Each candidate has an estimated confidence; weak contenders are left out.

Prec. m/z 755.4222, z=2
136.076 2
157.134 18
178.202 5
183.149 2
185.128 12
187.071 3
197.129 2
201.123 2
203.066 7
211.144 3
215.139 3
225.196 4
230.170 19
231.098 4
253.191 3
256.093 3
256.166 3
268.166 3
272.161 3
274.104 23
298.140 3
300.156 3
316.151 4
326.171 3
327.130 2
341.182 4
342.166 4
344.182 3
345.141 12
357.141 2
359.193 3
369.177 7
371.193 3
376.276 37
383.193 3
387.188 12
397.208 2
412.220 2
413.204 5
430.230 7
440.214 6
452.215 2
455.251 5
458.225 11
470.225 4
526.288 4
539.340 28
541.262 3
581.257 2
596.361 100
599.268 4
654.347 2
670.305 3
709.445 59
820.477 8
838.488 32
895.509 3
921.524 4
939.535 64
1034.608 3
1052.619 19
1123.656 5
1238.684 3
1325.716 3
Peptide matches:
1. ALSDALTELGYK[TMT6plex], very high
Monoisotopic mass: 1508.8289 Da
Precursor error: +0.6 ppm
Intensity explained: 85%
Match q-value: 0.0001
From protein: Serine hydroxymethyltransferase, cytosolic (Shmt1, P50431)
Residues: 331-342
Species: Mus musculus
Order not shown by the fragments: A1-L2
What each peak is:
- Y immonium, 136.08
- a2, 157.13
- b2, 185.13
- internal-DA, 187.07
- internal-LT-H2O, 197.13
- internal-LS, 201.12
- internal-SD, 203.07
- internal-LT, 215.14
- whole tag, 230.17
- internal-TE, 231.10
- internal-SDA-H2O, 256.09
- b3, 272.16
- internal-SDA, 274.10
- internal-LSD-H2O, 298.14
- internal-DAL, 300.16
- internal-LSD, 316.15
- internal-LTE-H2O, 326.17
- internal-LTE, 344.18
- a4, 359.19
- b4-H2O, 369.18
- y1, 376.28
- b4, 387.19
- a5, 430.23
- b5-H2O, 440.21
- b5, 458.23
- y2, 539.34
- y3, 596.36
- b7-H2O, 654.35
- y4, 709.45
- y5-H2O, 820.48
- y5, 838.49
- y6-H2O, 921.52
- y6, 939.54
- y7-H2O, 1034.61
- y7, 1052.62
- y8, 1123.66
- y9, 1238.68
- y10, 1325.72

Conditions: Sample organism: Mus musculus. Recorded for this sample: run type: fraction series; material: liver; genotype: Hlcs floxed; time: 24 h fasted; tmt mix: eGFP-injected control and iCre-injected Hlcs liver knockout; fraction: 1. The digestion used trypsin. Spectra were acquired by HCD fragmentation; the instrument was Orbitrap Fusion Lumos.